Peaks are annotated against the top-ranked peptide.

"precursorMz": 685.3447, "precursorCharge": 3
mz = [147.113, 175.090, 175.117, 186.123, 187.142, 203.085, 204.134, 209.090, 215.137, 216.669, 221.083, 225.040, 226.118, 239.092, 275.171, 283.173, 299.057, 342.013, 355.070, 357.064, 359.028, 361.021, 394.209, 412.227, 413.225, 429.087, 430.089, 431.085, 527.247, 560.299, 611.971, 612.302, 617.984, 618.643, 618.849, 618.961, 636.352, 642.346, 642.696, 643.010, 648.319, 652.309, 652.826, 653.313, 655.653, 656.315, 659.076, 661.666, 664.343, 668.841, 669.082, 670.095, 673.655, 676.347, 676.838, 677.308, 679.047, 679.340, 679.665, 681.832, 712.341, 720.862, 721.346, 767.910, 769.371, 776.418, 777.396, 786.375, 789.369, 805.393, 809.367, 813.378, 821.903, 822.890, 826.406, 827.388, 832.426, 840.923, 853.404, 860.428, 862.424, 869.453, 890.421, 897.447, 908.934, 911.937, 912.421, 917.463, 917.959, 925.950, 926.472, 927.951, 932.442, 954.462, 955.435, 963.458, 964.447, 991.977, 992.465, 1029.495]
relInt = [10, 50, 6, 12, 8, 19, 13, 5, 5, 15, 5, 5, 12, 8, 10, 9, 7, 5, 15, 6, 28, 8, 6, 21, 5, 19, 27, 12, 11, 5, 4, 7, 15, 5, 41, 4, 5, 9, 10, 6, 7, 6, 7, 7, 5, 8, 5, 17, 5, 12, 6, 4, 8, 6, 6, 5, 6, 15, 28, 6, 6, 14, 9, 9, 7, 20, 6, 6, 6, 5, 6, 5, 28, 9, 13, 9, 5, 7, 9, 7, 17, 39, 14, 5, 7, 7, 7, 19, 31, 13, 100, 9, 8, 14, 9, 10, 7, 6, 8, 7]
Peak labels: 147.113: y1, 204.134: y2, 275.171: y3, 412.227: y4, 618.849: y11²⁺, 776.418: y14²⁺, 869.453: y16²⁺, 926.472: y17²⁺, 617.984: y17³⁺, 661.666: y18³⁺, 203.085: b2, 821.903: b15²⁺, 890.421: b16²⁺, 925.950: b17²⁺, 954.462: b18²⁺, 186.123: y2-H2O, 767.910: y14-NH3²⁺, 832.426: y15-NH3²⁺, 917.463: y17-H2O²⁺, 917.959: y17-NH3²⁺, 813.378: b15-NH3²⁺, 175.090: a2, 679.340: prec-H2O³⁺, 679.665: prec-NH3³⁺
Interpretation: AMNGESLDGRQIRVDHAGK
Conf.: 0.99
Other contenders: n/a
Formula: C83H140N30O29S
Precursor error: -0.0 ppm
Explained intensity: 47%
Bonds covered: 9 of 18
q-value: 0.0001
Observed mass: 2053.012 Da
Order not shown by the fragments: G4-E5, S6-D8, G9-D15

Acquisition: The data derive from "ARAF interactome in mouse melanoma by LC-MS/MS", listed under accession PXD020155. The sample derives from Mus musculus. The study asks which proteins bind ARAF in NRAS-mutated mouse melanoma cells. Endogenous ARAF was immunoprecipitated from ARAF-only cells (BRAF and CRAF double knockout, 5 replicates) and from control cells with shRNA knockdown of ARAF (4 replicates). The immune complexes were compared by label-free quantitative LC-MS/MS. Experimental condition: strain: NRAS-mutated mouse melanoma cells; material: cultured melanoma cells; medium: HAM F-12 with 10% fetal bovine serum; extract: anti-ARAF immunoprecipitation, on-bead tryptic digest. Protein digestion was performed with trypsin. The fragmentation method was HCD, and the measurements were made on Q Exactive HF-X.